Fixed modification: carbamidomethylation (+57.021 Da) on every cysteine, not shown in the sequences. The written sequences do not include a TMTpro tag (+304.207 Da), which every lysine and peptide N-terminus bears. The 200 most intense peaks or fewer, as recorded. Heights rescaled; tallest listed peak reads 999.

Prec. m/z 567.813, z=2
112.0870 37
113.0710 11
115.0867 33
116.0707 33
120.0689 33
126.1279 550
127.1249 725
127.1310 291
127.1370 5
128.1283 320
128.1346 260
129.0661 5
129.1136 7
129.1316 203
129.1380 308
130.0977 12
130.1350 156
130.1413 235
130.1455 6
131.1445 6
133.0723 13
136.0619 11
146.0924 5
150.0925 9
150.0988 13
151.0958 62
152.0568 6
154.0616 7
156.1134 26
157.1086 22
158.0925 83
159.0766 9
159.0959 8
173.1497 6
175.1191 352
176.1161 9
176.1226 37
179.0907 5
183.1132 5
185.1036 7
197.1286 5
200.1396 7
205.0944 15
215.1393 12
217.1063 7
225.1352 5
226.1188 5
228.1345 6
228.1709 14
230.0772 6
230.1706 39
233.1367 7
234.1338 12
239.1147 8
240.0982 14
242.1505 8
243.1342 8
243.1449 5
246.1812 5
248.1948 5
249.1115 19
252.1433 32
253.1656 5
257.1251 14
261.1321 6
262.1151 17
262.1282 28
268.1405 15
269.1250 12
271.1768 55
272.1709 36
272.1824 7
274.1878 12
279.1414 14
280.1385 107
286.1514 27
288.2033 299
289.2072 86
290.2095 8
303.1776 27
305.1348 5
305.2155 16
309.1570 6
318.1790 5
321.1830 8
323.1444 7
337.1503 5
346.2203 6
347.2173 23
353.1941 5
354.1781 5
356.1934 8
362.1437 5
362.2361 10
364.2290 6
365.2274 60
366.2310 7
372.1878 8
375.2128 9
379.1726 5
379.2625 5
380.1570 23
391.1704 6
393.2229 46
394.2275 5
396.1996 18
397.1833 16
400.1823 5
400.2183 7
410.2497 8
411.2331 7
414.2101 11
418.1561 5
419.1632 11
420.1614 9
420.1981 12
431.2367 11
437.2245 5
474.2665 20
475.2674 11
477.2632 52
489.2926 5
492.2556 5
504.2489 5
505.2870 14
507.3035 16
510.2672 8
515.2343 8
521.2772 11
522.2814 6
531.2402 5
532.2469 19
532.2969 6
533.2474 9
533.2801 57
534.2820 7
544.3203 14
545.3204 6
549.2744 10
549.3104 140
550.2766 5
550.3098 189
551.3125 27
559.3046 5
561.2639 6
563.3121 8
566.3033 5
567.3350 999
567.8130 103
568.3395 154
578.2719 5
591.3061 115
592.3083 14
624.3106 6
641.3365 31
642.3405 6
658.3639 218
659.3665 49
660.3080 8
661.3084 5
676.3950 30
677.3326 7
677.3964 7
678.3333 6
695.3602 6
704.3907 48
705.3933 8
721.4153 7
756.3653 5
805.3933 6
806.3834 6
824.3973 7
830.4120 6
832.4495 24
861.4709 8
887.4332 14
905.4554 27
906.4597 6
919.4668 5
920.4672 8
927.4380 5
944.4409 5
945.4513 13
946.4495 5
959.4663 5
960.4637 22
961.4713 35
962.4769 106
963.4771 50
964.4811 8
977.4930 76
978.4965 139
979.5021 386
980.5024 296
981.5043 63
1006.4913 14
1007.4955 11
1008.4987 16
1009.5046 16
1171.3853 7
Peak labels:
112.0870 immonium R-NH3
126.1279 tag reporter
127.1249 tag reporter
127.1310 tag reporter
127.1370 tag reporter
128.1283 tag reporter
128.1346 tag reporter
129.1136 immonium R
129.1316 tag reporter
129.1380 tag reporter
130.1350 tag reporter
130.1413 tag reporter
130.1455 tag reporter
131.1445 tag reporter
157.1086 y1-H2O
158.0925 y1-NH3
159.0959 y1-NH3 iso1
175.1191 y1
176.1226 y1 iso1
286.1514 y2-NH3
303.1776 y2
305.2155 intact tag
356.1934 int NLQ
362.2361 b1
414.2101 y3-NH3
431.2367 y3
477.2632 b2
544.3203 y4
545.3204 y4 iso1
559.3046 parent-NH3(2+)
563.3121 a3
567.8130 parent(2+)
591.3061 b3
592.3083 b3 iso1
641.3365 y5-NH3
642.3405 y5-NH3 iso1
658.3639 y5
659.3665 y5 iso1
676.3950 a4
677.3964 a4 iso1
704.3907 b4
705.3933 b4 iso1
756.3653 y6-NH3
832.4495 b5
Proposed peptide: GDNLQQR (prob. 99%)
Molecular formula: C40[13C]7H80N14[15N]2O16; Monoisotopic mass: 1133.6114 Da; Share of listed intensity explained: 48%; Cleavages seen: 6 of 6; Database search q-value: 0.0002; Organism: Homo sapiens; Neutral mass: 1133.611 Da; Order not shown by the fragments: none

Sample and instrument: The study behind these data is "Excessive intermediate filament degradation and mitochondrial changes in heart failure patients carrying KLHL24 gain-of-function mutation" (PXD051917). The sample is from Homo sapiens. Cleaved with trypsin. Spectra were acquired by HCD fragmentation; the instrument was Orbitrap Exploris 480.